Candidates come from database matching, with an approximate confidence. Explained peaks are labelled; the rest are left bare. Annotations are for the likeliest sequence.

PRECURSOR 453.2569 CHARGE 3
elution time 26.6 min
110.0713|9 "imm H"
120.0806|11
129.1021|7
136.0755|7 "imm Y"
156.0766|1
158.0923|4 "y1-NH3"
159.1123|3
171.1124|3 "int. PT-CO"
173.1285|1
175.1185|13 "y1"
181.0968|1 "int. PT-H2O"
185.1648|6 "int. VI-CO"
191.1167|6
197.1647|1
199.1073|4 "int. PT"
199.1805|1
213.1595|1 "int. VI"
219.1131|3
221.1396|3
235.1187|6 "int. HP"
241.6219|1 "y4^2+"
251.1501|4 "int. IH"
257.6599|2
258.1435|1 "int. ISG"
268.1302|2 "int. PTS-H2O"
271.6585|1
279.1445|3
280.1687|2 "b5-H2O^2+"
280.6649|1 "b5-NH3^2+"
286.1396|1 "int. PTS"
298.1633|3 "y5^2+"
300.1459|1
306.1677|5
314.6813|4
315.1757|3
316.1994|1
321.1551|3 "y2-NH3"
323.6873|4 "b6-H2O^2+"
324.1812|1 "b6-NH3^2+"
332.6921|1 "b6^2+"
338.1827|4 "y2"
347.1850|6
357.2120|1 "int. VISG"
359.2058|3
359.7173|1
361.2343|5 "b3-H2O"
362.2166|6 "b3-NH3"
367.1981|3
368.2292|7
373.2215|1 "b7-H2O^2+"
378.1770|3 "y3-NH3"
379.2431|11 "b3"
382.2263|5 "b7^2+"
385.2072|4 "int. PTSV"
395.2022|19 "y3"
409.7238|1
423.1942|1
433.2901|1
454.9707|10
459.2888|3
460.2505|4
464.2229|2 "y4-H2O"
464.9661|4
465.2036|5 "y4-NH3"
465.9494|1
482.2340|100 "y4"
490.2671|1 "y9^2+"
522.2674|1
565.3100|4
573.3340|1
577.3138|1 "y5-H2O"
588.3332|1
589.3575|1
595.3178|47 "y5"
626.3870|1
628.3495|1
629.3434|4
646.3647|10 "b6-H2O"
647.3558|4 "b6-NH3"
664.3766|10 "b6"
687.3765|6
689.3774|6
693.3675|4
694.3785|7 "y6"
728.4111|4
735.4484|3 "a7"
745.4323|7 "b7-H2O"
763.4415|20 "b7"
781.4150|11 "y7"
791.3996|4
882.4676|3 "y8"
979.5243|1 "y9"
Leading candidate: KIHPTSVISGYR
Certainty: high
Close rivals: nothing close
Modified residues: none; Calculated mass: 1356.7514 Da; Error: -1.8 ppm; Share of listed intensity explained: 72%; From protein: T-complex protein 1 subunit alpha (TCP1, P17987); Organism: Homo sapiens; Measured neutral mass: 1356.749 Da

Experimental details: The sample was prepared from Homo sapiens. Peptide fragmentation: HCD.